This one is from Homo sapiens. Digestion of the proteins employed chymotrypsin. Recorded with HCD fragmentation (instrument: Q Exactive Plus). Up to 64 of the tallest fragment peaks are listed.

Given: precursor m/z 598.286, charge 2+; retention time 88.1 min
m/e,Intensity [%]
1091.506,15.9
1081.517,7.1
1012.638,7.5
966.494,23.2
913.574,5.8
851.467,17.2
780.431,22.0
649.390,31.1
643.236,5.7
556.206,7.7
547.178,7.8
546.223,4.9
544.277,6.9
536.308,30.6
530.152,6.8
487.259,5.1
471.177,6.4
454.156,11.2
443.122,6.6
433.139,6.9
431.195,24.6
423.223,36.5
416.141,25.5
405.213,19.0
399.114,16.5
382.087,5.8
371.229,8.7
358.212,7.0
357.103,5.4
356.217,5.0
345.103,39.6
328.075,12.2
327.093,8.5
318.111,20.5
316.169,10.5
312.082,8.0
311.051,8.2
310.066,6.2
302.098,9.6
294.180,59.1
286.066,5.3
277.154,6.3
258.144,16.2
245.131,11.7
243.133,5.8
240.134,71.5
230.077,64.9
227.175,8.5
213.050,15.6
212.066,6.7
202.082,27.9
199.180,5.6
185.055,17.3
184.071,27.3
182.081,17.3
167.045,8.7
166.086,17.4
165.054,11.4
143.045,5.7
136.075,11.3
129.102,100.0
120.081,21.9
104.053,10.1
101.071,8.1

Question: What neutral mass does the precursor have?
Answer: The m/z less the proton mass (1.00728), all multiplied by 2, is 1194.557 Da.

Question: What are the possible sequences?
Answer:
* NDDAMLIEKF: 99%

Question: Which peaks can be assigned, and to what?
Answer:
mz,ion
240.134,internal EK-H2O
230.077,b2
294.180,y2
345.103,b3
423.223,y3
649.390,y5
536.308,y4
202.082,a2
416.141,b4
431.195,internal DAML
966.494,y8
780.431,y6
120.081,F immonium
318.111,internal DAM
405.213,y3-H2O
166.086,y1
851.467,y7
399.114,b4-NH3
258.144,internal EK
213.050,b2-NH3
328.075,b3-NH3
245.131,internal ML
316.169,internal AML
104.053,M immonium
302.098,internal DDA
371.229,internal IEK
327.093,b3-H2O
227.175,internal LI
547.178,b5
1081.517,y9
358.212,internal MLI
433.139,internal DDAM
530.152,b5-NH3
212.066,b2-H2O
277.154,y2-NH3
243.133,internal IE
643.236,b6-NH3
199.180,internal LI-CO
487.259,internal MLIE
356.217,internal LIE

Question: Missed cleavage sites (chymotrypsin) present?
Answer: Missed after L6; count 1.

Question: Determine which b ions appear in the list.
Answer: b2, b3, b4 and b5.

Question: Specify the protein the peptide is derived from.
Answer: Methylcrotonoyl-CoA carboxylase subunit alpha, mitochondrial (MCCC1, Q96RQ3), residues 240 to 249.

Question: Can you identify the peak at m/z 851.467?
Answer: mz=851.467; ion=y7; description=the last 7 residues (AMLIEKF), charge 1+